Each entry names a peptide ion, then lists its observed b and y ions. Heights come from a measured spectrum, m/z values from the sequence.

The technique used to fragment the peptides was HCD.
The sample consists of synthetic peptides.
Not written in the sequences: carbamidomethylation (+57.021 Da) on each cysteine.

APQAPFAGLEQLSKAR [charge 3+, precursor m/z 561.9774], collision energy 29
169.097 105 b(2)
175.119 25 y(1)
231.145 5 y(4)(2+)
246.156 23 y(2)
287.687 11 y(5)(2+)
297.156 172 b(3)
351.716 26 y(6)(2+)
368.193 179 b(4)
374.251 21 y(3)
416.238 23 y(7)(2+)
461.283 106 y(4)
465.246 4 b(5)
472.780 11 y(8)(2+)
501.291 50 y(9)(2+)
536.809 96 y(10)(2+)
574.367 77 y(5)
610.343 76 y(11)(2+)
612.314 20 b(6)
658.870 999 y(12)(2+)
683.351 9 b(7)
694.388 457 y(13)(2+)
702.426 82 y(6)
740.373 41 b(8)
758.418 189 y(14)(2+)
806.944 26 y(15)(2+)
831.468 72 y(7)
853.457 23 b(9)
944.552 14 y(8)
982.499 12 b(10)
1001.574 55 y(9)
1072.611 43 y(10)
1110.558 8 b(11)
1219.679 16 y(11)
1316.732 17 y(12)

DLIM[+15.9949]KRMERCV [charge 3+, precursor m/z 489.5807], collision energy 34
118.086 121 y(1)
229.118 229 b(2)
278.117 24 y(2)
342.202 21 b(3)
387.221 7 b(6)(2+)
425.705 64 y(6)(2+)
434.218 44 y(3)
489.752 296 y(7)(2+)
517.262 16 b(8)(2+)
563.261 559 y(4)
563.270 559 y(8)(2+)
595.313 15 b(9)(2+)
619.812 999 y(9)(2+)
676.354 32 y(10)(2+)
694.301 41 y(5)

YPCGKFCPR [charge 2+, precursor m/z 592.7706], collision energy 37
175.119 70 y(1)
261.123 101 b(2)
272.172 177 y(2)
354.187 35 y(5)(2+)
382.697 51 y(6)(2+)
421.154 87 b(3)
432.202 178 y(3)
462.713 599 y(7)(2+)
478.175 14 b(4)
511.239 746 y(8)(2+)
579.271 512 y(4)
606.270 10 b(5)
707.366 183 y(5)
764.387 987 y(6)
924.418 999 y(7)
1021.471 177 y(8)

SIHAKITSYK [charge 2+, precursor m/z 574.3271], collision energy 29
147.113 86 y(1)
201.123 25 b(2)
310.176 47 y(2)
338.182 189 b(3)
397.208 35 y(3)
409.219 70 b(4)
419.743 5 b(8)(2+)
474.269 999 y(8)(2+)
498.256 50 y(4)
501.274 20 b(9)(2+)
530.811 50 y(9)(2+)
537.314 31 b(5)
611.340 65 y(5)
650.398 32 b(6)
739.435 132 y(6)
751.446 20 b(7)
810.472 289 y(7)
838.478 15 b(8)
947.531 155 y(8)
1001.541 55 b(9)

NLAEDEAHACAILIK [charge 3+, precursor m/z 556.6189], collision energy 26
147.113 83 y(1)
228.134 203 b(2)
260.197 33 y(2)
299.171 41 b(3)
373.281 31 y(3)
463.268 23 y(8)(2+)
498.787 34 y(9)(2+)
557.402 21 y(5)
563.308 61 y(10)(2+)
620.821 88 y(11)(2+)
685.343 280 y(12)(2+)
717.433 19 y(6)
720.861 999 y(13)(2+)
777.403 39 y(14)(2+)
788.470 42 y(7)
925.529 29 y(8)

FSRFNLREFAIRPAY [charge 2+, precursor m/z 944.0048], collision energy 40
182.081 164 y(1)
235.108 223 b(2)
253.118 175 y(2)
350.171 482 y(3)
391.209 346 b(3)
461.256 93 b(7)(2+)
506.272 154 y(4)
619.356 92 y(5)
652.320 95 b(5)
690.393 108 y(6)
748.904 999 y(12)(2+)
765.404 89 b(6)
837.462 307 y(7)
966.504 122 y(8)
1381.738 96 b(11)

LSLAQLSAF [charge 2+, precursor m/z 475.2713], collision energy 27
166.086 999 y(1)
201.123 113 b(2)
237.123 283 y(2)
385.245 52 b(4)
437.239 54 y(4)
513.303 172 b(5)
626.387 62 b(6)
713.419 57 b(7)

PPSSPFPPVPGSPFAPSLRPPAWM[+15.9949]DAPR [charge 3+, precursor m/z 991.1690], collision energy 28
175.119 191 y(1)
195.113 121 b(2)
272.172 86 y(2)
282.145 170 b(3)
343.209 999 y(3)
369.177 588 b(4)
458.236 50 y(4)
466.230 78 b(5)
528.750 43 y(9)(2+)
613.298 519 b(6)
663.343 39 y(11)(2+)
906.472 377 b(9)
912.964 57 y(16)(2+)
958.507 211 b(19)(2+)
1033.517 370 y(19)(2+)
1056.493 136 y(9)
1131.578 272 y(21)(2+)
1147.578 48 b(12)
1180.104 716 y(22)(2+)
1244.631 51 b(13)
1302.165 184 y(24)(2+)
1315.149 171 b(25)(2+)
1350.668 56 b(26)(2+)
1389.197 84 y(26)(2+)
1391.699 67 b(14)
1437.723 48 y(27)(2+)
1462.737 52 b(15)

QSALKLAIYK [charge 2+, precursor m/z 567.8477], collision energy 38
147.113 999 y(1)
216.098 90 b(2)
287.135 147 b(3)
310.176 470 y(2)
494.297 136 y(4)
607.381 205 y(5)
712.435 100 b(7)
735.476 145 y(6)

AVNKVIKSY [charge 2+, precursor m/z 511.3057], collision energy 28
171.113 445 b(2)
182.081 320 y(1)
269.113 765 y(2)
285.156 181 b(3)
369.231 33 y(6)(2+)
377.253 36 b(7)(2+)
397.208 421 y(3)
413.251 177 b(4)
420.769 408 b(8)(2+)
426.253 999 y(7)(2+)
475.787 279 y(8)(2+)
510.292 402 y(4)
512.319 505 b(5)
609.361 492 y(5)
625.403 576 b(6)
737.456 267 y(6)
753.498 221 b(7)
851.499 658 y(7)
950.567 12 y(8)

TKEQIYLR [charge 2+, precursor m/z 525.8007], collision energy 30
175.119 105 y(1)
230.150 286 b(2)
288.203 52 y(2)
359.193 126 b(3)
411.229 3 y(6)(2+)
451.266 182 y(3)
475.277 278 y(7)(2+)
487.251 23 b(4)
564.350 173 y(4)
600.335 20 b(5)
692.409 347 y(5)
763.398 11 b(6)
821.452 999 y(6)
876.483 8 b(7)
949.547 12 y(7)